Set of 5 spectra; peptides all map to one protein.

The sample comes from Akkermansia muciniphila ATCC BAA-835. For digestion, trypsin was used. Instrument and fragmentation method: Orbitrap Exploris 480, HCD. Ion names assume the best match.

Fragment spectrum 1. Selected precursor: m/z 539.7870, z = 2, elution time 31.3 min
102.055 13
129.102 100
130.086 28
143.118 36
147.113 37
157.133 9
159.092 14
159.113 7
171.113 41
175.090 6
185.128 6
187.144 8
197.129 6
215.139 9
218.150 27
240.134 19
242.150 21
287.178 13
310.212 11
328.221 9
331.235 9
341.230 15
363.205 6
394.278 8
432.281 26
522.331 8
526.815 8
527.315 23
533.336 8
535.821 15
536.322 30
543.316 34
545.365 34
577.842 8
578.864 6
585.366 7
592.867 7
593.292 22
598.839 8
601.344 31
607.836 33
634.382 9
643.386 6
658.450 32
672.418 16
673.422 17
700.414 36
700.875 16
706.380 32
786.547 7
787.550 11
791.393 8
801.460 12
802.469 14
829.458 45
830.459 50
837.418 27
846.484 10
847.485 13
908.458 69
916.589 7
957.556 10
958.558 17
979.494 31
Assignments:
m/z 102.055: immonium E
m/z 129.102: y1-H2O
m/z 130.086: y1-NH3
m/z 143.118: a2
m/z 147.113: y1
m/z 171.113: b2
m/z 242.150: b3
m/z 363.205: y3
m/z 593.292: y5
m/z 706.380: y6
m/z 837.418: y7
m/z 908.458: y8
m/z 979.494: y9
Best hit: VAAMLTELCK, 0.99
Apparently also in the isolation window: ALRPYVEKLITLAK (3+), giving b2 185.128, y2 218.150, y3 331.235, b3 341.230, y4 432.281, y5 545.365, b5 601.344, y6 658.450, b6 700.414, y7 786.547, b7 829.458, b8 957.556

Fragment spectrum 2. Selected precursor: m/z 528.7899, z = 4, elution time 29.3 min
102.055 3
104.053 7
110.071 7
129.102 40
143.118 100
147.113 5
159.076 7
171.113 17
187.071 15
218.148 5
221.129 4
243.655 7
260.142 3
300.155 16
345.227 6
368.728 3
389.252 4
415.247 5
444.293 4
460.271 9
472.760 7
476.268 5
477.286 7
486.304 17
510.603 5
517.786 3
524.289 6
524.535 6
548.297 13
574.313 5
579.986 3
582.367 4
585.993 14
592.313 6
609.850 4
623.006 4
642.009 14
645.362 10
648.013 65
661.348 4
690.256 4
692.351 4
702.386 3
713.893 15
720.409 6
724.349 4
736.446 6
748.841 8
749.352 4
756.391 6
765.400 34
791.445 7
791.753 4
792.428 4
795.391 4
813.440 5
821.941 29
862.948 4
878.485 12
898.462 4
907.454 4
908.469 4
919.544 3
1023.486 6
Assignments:
m/z 102.055: immonium E
m/z 104.053: immonium M
m/z 110.071: immonium H
m/z 129.102: y1-H2O
m/z 143.118: a2
m/z 147.113: y1
m/z 159.076: int GE-CO
m/z 171.113: b2
m/z 187.071: int GE
m/z 218.148: y2
m/z 260.142: int MK
m/z 300.155: int IGE
m/z 460.271: y8(2+)
m/z 476.268: y13(3+)
m/z 477.286: y4
m/z 510.603: y14(3+)
m/z 517.786: y9(2+)
m/z 524.289: precursor-H2O(4+)
m/z 524.535: precursor-NH3(4+)
m/z 548.297: y15(3+)
m/z 585.993: y16(3+)
m/z 592.313: y5
m/z 609.850: y11(2+)
m/z 645.362: y12(2+)
m/z 648.013: y18(3+)
m/z 661.348: b13(2+)
m/z 713.893: y13(2+)
m/z 720.409: y6
m/z 756.391: y14-H2O(2+)
m/z 765.400: y14(2+)
m/z 791.445: y7
m/z 821.941: y15(2+)
m/z 878.485: y16(2+)
m/z 919.544: y8
Best hit: GIGEILCHAAIDKAKDMKAK, 0.99
Apparently also in the isolation window: MYHEEMESLVKHIPTIR (4+), giving y3 389.252, y4 486.304, b5 690.256, y6 736.446

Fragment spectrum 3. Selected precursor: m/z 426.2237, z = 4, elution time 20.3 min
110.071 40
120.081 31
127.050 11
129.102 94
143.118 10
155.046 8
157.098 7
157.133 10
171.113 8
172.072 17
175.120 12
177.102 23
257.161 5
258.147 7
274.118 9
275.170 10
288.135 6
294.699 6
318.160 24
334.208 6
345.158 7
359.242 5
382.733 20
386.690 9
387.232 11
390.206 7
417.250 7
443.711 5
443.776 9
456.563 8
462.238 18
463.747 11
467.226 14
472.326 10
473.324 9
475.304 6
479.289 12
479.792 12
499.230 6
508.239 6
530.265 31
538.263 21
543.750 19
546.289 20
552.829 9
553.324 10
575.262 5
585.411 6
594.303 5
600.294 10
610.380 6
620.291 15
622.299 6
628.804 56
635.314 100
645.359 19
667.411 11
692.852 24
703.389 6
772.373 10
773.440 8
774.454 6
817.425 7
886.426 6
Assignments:
m/z 110.071: immonium H
m/z 120.081: immonium F
m/z 143.118: a2
m/z 171.113: b2
m/z 175.120: y1
m/z 318.160: y5(2+)
m/z 386.690: y6(2+)
m/z 443.711: y7(2+)
m/z 462.238: y12(3+)
m/z 467.226: y3
m/z 499.230: y8-H2O(2+)
m/z 508.239: y8(2+)
m/z 530.265: y14(3+)
m/z 538.263: y4
m/z 543.750: y9(2+)
m/z 600.294: y10(2+)
m/z 620.291: y11-NH3(2+)
m/z 628.804: y11(2+)
m/z 635.314: y5
m/z 692.852: y12(2+)
m/z 772.373: y6
m/z 886.426: y7
Best hit: LGFKGLAENHPAYER, 0.99

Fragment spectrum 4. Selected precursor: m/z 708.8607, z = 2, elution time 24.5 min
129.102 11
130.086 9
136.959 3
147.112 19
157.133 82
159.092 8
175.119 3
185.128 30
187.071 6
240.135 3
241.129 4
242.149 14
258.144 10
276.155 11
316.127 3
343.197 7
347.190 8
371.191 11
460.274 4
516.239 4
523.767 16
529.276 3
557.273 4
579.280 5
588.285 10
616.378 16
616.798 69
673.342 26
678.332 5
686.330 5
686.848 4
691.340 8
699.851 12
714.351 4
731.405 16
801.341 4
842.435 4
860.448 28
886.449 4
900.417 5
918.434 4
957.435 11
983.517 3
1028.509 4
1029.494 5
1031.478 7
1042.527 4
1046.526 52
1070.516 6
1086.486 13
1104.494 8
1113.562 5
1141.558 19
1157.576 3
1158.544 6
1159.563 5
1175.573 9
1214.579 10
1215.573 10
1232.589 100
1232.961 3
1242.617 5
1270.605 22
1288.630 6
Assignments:
m/z 129.102: y1-H2O
m/z 130.086: y1-NH3
m/z 147.112: y1
m/z 157.133: a2
m/z 159.092: immonium W
m/z 185.128: b2
m/z 187.071: int GE
m/z 242.149: b3
m/z 258.144: y2-H2O
m/z 276.155: y2
m/z 316.127: int EW
m/z 343.197: a4
m/z 347.190: y3
m/z 371.191: b4
m/z 460.274: y4
m/z 523.767: y8(2+)
m/z 529.276: a5
m/z 557.273: b5
m/z 579.280: y9-H2O(2+)
m/z 588.285: y9(2+)
m/z 616.378: y5
m/z 616.798: y10(2+)
m/z 673.342: y11(2+)
m/z 699.851: precursor-H2O(2+)
m/z 731.405: y6
m/z 801.341: b7
m/z 842.435: y7-H2O
m/z 860.448: y7
m/z 957.435: b8
m/z 1028.509: y8-H2O
m/z 1029.494: y8-NH3
m/z 1042.527: a9
m/z 1046.526: y8
m/z 1070.516: b9
m/z 1113.562: a10
m/z 1141.558: b10
m/z 1158.544: y9-NH3
m/z 1175.573: y9
m/z 1214.579: y10-H2O
m/z 1215.573: y10-NH3
m/z 1232.589: y10
m/z 1242.617: a11
m/z 1270.605: b11
Best hit: AIGEWEDRLAEK, 0.99

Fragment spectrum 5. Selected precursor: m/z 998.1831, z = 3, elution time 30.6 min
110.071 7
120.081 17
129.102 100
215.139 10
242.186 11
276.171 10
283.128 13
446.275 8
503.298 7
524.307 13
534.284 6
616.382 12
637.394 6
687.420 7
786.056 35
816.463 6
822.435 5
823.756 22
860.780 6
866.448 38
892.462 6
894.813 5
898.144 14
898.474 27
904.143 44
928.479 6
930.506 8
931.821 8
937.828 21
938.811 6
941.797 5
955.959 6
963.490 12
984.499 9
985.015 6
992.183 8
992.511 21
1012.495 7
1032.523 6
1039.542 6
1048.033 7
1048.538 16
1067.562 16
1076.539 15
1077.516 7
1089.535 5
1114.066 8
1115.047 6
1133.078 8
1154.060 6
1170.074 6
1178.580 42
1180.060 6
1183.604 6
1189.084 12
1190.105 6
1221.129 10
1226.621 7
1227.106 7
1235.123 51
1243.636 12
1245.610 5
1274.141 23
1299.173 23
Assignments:
m/z 110.071: immonium H
m/z 120.081: immonium F
m/z 215.139: int IT
m/z 242.186: int LK
m/z 276.171: int FK
m/z 283.128: y2
m/z 446.275: b4
m/z 503.298: b5
m/z 524.307: y4
m/z 534.284: b10(2+)
m/z 616.382: b6
m/z 637.394: y5
m/z 687.420: b7
m/z 816.463: b8
m/z 892.462: y23(3+)
m/z 930.506: b9
m/z 963.490: y16(2+)
m/z 984.499: b18(2+)
m/z 992.183: precursor-H2O(3+)
m/z 992.511: precursor-NH3(3+)
m/z 1039.542: b19-H2O(2+)
m/z 1048.538: b19(2+)
m/z 1067.562: b10
m/z 1114.066: b20(2+)
m/z 1170.074: b21-NH3(2+)
m/z 1178.580: b21(2+)
m/z 1189.084: y20(2+)
m/z 1226.621: b22-NH3(2+)
m/z 1235.123: b22(2+)
m/z 1274.141: y22(2+)
m/z 1299.173: b23(2+)
Best hit: LGFKGLAENHPAYERGNIQMELKITY, 0.99

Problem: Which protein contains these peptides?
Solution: Transcriptional regulator, MarR family with acetyltransferase activity (Amuc_0834, B2UQD2).

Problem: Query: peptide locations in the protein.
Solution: VAAMLTELCK (107-116), AIGEWEDRLAEK (136-147), GIGEILCHAAIDKAKDMKAK (254-273), LGFKGLAENHPAYER (293-307), LGFKGLAENHPAYERGNIQMELKITY (293-318).

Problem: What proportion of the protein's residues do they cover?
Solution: 68 out of 318 residues (21%).